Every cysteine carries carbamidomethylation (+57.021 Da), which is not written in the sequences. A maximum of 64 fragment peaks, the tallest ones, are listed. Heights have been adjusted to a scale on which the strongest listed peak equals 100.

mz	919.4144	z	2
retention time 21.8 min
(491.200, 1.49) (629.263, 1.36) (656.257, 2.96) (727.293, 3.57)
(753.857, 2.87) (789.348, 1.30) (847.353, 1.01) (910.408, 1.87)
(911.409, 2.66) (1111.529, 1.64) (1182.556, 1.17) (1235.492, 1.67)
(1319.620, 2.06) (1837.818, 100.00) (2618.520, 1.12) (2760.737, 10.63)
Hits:
1. TCAWHAGADHQEVLDK - 0.90
Modified residues: only the fixed ones; Molecular formula: C78H116N24O26S; Monoisotopic mass: 1836.8213 Da; Share of listed intensity explained: 84%; Bonds covered: 4 of 15; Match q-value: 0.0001; Protein match: NACHT, LRR and PYD domains-containing protein 5 (NLRP5, Q647I9); Protein positions: 353-368; Taxon: Bos taurus; Neutral mass: 1836.814 Da; Order taken from the database: T1-W4, G7-Q11, E12-K16
Ion assignments:
656.257,b5
727.293,b6
910.408,prec-H2O++
1111.529,y10
1182.556,y11
1235.492,b11
1319.620,y12
1837.818,prec

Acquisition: The sample comes from Bos taurus. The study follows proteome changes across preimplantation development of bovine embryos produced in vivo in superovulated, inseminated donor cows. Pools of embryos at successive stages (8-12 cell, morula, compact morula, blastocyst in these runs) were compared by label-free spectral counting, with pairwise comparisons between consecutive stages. Sample details: strain: Holstein (donor dams); material: pooled embryos; setting: developed in vivo; time: blastocyst. Enzyme: trypsin. MS used: timsTOF Pro.